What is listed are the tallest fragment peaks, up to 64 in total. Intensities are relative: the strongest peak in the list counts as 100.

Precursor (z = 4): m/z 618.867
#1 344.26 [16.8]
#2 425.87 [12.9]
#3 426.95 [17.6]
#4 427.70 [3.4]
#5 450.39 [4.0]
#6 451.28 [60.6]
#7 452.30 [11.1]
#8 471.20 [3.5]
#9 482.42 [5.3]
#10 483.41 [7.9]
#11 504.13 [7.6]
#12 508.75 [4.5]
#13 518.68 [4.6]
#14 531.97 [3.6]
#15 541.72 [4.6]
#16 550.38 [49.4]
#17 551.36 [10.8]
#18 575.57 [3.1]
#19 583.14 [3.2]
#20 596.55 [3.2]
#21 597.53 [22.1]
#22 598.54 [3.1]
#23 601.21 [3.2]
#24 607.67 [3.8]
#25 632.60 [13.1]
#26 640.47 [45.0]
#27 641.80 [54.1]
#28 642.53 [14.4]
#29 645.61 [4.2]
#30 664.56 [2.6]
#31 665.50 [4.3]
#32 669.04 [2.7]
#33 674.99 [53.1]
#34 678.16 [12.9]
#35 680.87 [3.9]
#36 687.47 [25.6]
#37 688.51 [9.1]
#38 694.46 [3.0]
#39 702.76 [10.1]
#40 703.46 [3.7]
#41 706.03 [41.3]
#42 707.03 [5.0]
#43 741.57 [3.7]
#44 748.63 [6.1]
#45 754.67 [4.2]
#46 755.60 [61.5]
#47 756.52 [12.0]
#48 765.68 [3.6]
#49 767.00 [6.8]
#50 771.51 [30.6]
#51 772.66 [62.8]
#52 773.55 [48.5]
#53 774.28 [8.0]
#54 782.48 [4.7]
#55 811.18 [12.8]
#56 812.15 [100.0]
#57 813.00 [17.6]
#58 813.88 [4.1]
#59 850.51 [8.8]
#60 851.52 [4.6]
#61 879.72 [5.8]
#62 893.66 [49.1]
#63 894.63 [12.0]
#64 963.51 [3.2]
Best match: [TMTpro]-K[TMTpro]DIAQDMVLYHVK[TMTpro]
Reliability: very high, 99%
Formula: C94[13C]21H189N21[15N]6O29S | Explained intensity: 64% | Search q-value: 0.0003 | Source protein: Rod cGMP-specific 3',5'-cyclic phosphodiesterase subunit beta (PDE6B, P35913) | Taxon: Homo sapiens | Measured neutral mass: 2471.439 Da | Order not shown by the fragments: K1-D2, I3-D6
Marked peaks:
m/z 451.28: y1
m/z 550.38: y2
m/z 687.47: y3
m/z 344.26: y3^2
m/z 850.51: y4
m/z 425.87: y4^2
m/z 963.51: y5
m/z 531.97: y6^2
m/z 597.53: y7^2
m/z 811.18: y11^2
m/z 426.95: b2^2
m/z 640.47: b6^2
m/z 706.03: b7^2
m/z 755.60: b8^2
m/z 812.15: b9^2
m/z 893.66: b10^2
m/z 641.80: b11^3
m/z 674.99: b12^3
m/z 452.30: y1 isotope
m/z 551.36: y2 isotope
m/z 688.51: y3 isotope
m/z 851.52: y4 isotope

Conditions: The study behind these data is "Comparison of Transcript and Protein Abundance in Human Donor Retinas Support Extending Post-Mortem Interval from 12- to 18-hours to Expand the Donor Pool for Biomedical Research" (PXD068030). Organism(s): Homo sapiens. Sample details: material: retina (macular punch inferior to fovea); mixed in multiplex: post-mortem interval 12 h and 18 h, 7 donors; fraction: high pH fraction 32% acetonitrile. Digestion was done with trypsin. Fragmentation: CID; instrument: Orbitrap Eclipse. The fragment scans are low resolution (about ±0.5 m/z).